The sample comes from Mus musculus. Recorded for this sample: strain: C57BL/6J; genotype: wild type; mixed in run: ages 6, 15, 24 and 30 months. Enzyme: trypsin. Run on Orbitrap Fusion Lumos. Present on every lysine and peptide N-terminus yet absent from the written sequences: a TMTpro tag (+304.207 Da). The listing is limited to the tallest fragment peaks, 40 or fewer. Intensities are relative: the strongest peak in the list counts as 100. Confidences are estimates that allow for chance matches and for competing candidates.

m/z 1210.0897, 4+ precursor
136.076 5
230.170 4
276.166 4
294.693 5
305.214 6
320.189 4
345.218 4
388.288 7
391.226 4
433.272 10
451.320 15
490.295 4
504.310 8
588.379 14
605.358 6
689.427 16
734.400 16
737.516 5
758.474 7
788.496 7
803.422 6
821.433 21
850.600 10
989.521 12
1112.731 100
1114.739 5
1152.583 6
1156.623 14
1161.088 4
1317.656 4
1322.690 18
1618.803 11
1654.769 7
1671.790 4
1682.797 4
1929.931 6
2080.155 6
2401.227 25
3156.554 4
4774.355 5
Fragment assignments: {"y1 +K": 451.320, "y2 +H": 588.379, "y2++": 294.693, "y3 +T": 689.427, "y3++": 345.218, "y4 +V": 788.496, "y12": 1682.797, "b1 +Q": 433.272, "b2 +A": 504.310, "b3 +T": 605.358, "b4 +E": 734.400, "b5 +S": 821.433, "b7 +PA": 989.521, "b8 +Y": 1152.583, "b10 +GI": 1322.690, "b14": 2080.155, "y9-CH4SO": 1317.656, "y12-CH4SO": 1618.803, "b5-H2O": 803.422, "internal PLKD": 758.474, "immonium Y": 136.076, "intact tag": 305.214}
Interpretation: QATESPAYGIPLKDGSEQTDEEAEGPFSDDEM(+15.99)VTHK
Certainty: highly likely
Chemical formula: C189[13C]21H325N45[15N]6O76S | Theoretical neutral mass: 4836.3382 Da | Precursor error: -1.7 ppm | Bonds covered: 14 of 35 | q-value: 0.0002 | Order not shown by the fragments: P6-A7, G9-I10, P11-D14, G15-E24, G25-M32